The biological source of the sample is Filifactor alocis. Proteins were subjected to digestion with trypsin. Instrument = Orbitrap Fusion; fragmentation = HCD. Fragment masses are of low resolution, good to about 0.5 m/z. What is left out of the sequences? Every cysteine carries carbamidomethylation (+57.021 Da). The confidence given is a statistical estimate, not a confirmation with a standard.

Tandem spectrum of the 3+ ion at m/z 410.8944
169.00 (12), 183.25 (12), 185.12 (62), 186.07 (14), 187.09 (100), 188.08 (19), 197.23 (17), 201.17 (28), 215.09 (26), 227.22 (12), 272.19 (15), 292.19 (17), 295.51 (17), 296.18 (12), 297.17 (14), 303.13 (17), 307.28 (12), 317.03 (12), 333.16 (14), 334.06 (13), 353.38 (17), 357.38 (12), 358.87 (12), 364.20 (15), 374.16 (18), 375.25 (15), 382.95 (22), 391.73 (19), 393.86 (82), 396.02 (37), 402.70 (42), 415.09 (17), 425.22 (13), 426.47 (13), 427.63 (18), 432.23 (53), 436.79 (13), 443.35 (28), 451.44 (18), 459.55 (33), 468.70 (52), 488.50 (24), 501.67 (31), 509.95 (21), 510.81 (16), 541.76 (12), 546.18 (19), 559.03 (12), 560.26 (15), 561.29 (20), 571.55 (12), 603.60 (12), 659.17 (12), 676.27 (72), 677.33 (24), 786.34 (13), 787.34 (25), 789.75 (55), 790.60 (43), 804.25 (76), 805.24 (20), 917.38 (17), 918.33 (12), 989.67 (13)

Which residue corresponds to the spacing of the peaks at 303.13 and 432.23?
Here the gap is 129.10, a match for glutamate (E) with its residue mass of 129.04.

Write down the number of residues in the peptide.
10 amino acid residues.

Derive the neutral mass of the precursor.
Neutral mass: 1229.661 Da; formula: (m/z − 1.00728) × 3.

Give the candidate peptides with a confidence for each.
IVTLQDEERK (prob. 0.99)

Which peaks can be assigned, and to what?
303.13: y2
432.23: y3
561.29: y4
676.27: y5
804.25: y6
402.70: y6^2+
917.38: y7
459.55: y7^2+
509.95: y8^2+
296.18: b3-H2O
185.12: a2
677.33: y5 13C
805.24: y6 13C
918.33: y7 13C

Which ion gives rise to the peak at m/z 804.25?
The identity of the m/z 804.25 peak is y6: the last 6 residues (QDEERK), charge 1+.